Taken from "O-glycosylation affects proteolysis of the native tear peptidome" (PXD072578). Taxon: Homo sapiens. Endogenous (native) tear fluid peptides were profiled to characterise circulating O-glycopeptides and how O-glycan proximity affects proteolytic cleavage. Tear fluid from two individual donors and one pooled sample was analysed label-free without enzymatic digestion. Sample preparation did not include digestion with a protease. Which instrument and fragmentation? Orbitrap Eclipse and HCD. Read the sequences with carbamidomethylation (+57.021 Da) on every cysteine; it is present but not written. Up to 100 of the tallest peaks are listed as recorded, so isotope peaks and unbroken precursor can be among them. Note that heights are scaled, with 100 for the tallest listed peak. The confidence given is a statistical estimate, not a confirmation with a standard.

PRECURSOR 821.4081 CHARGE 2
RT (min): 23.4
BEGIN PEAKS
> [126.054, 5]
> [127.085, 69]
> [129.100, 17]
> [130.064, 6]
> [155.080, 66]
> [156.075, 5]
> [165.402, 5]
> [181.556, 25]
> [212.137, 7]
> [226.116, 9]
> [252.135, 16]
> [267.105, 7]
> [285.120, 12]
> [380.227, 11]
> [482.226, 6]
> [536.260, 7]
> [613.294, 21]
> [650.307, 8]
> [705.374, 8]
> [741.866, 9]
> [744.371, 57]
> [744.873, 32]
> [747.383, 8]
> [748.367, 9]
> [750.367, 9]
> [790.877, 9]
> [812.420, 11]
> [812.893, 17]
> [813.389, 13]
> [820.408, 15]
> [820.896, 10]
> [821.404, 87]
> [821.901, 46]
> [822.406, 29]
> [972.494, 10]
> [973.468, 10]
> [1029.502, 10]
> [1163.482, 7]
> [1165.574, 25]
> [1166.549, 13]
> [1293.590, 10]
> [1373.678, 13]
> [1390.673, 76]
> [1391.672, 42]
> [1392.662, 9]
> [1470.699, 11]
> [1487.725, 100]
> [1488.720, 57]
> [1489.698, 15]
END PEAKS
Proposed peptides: {"GPPPQGGRPQGPPQGQS": "90%"}
Modifications: none
Calculated mass: 1640.8019 Da
Precursor error: -0.2 ppm
Share of listed intensity explained: 75%
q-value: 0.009
Protein match: Salivary acidic proline-rich phosphoprotein 1/2 (PRH1, P02810)
Taxon: Homo sapiens
Order not shown by the fragments: G1-P2, P4-Q5, G6-R8, P9-Q10, P12-S17
Interpreted peaks:
a2	127.085
b2	155.080
int PQ	226.116
b3	252.135
y6	613.294
y15^2+	744.371
y15^2+ 13C	744.873
b8	747.383
parent-NH3^2+	812.893
parent-NH3^2+ 13C	813.389
parent^2+	821.404
parent^2+ 13C	821.901
parent^2+ 13C2	822.406
b10	972.494
b11	1029.502
y12	1165.574
y14-NH3	1373.678
y14	1390.673
y14 13C	1391.672
y15-NH3	1470.699
y15	1487.725
y15 13C	1488.720